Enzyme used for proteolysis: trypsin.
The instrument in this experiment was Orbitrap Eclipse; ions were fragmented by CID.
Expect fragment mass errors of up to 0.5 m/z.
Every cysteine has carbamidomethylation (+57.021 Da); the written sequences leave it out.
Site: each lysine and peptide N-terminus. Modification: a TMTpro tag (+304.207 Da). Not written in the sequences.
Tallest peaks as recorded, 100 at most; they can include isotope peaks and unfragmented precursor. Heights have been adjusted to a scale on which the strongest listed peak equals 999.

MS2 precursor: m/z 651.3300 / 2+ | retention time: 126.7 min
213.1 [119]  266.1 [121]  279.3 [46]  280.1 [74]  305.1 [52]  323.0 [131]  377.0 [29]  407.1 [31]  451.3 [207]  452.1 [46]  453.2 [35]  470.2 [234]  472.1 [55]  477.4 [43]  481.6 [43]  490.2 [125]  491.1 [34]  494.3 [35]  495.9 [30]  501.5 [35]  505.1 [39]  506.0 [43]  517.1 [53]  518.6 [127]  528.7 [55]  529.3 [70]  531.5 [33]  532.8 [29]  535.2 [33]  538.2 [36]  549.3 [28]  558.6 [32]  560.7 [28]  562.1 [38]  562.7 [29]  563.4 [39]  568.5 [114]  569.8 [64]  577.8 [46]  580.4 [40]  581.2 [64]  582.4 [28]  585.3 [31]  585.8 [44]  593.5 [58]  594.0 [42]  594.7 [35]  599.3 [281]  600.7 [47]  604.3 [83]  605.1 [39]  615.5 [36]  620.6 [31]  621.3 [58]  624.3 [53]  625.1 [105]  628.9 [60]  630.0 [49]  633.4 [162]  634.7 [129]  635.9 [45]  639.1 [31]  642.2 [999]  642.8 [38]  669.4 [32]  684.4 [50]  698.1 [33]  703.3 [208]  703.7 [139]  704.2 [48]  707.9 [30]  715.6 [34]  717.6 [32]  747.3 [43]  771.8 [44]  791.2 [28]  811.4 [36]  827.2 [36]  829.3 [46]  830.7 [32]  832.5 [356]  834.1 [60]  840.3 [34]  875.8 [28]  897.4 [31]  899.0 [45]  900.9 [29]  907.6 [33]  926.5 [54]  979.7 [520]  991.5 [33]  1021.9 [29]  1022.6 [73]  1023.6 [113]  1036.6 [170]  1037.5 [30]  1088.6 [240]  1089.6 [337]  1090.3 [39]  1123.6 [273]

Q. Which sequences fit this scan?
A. WIVEFGSC
Conf.: near certain

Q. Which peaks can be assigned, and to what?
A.
266.1,y2
323.0,y3
470.2,y4
599.3,y5
811.4,y7
604.3,b2
703.3,b3
832.5,b4
979.7,b5
1036.6,b6
1123.6,b7
305.1,y3-H2O
581.2,y5-H2O
642.2,prec-H2O++
605.1,b2 isotope
1037.5,b6 isotope

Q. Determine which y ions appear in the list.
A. y2, y3, y4, y5 and y7.

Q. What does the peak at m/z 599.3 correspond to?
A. The m/z 599.3 peak is y5, meaning the last 5 residues (EFGSC), charge 1+.

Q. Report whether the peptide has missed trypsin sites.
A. Missed cleavages: none.